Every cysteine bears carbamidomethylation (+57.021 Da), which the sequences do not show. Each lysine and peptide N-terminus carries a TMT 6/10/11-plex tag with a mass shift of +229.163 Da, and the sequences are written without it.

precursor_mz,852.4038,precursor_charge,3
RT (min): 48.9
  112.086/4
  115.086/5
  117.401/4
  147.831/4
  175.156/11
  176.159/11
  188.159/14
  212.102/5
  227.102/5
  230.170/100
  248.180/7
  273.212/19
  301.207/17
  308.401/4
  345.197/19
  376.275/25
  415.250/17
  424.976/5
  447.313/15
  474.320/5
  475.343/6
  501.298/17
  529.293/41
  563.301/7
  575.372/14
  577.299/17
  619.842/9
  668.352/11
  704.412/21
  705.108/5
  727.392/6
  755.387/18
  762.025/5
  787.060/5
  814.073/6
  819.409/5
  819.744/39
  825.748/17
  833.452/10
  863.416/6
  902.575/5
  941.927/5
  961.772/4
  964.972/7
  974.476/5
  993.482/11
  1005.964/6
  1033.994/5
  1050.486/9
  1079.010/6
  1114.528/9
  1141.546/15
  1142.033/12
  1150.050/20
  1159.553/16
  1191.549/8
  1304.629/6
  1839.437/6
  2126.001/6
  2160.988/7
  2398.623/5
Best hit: ANNPEQNRLS(+79.97)ECEEQAK
Match probability: 99%
Chemical formula: C95[13C]8H170N29[15N]2O40PS | Monoisotopic mass: 2554.1889 Da | Mass error: +0.3 ppm | Share of listed intensity explained: 61% | Cleavages seen: 11 of 16 | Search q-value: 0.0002 | Residues the ladder does not order: P4-E5, Q6-R8, L9-E11
Fragment assignments:
y1 376.28
y2 447.31
y3 575.37
y4 704.41
y5 833.45
y6 993.48
b1 301.21
b2 415.25
b3 529.29
b5 755.39
b8++ 577.30
y8-H3PO4 1191.55
y9-H3PO4 1304.63
y14-H3PO4++ 964.97
y16-H3PO4++ 1079.01
b10-H3PO4++ 668.35
b14-H3PO4++ 941.93
b15-H3PO4++ 1005.96
a1 273.21
a3 501.30
a5 727.39
parent-H3PO4+++ 819.74
int(NP) 212.10
int(PE) 227.10
R-NH3 immonium 112.09
intact tag 230.17

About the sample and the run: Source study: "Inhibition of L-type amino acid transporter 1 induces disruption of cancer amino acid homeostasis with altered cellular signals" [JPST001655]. The sample material stems from Homo sapiens. Phosphoproteomics of three human biliary tract cancer cell lines treated briefly with the LAT1 inhibitor JPH203 versus untreated controls. Cells were treated for 15 or 30 minutes to find immediate phosphorylation signaling changes. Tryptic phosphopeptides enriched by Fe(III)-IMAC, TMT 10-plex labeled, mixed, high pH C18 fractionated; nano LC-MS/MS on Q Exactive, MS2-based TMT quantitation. Proteins were proteolysed with trypsin. The measurements were made on Q Exactive.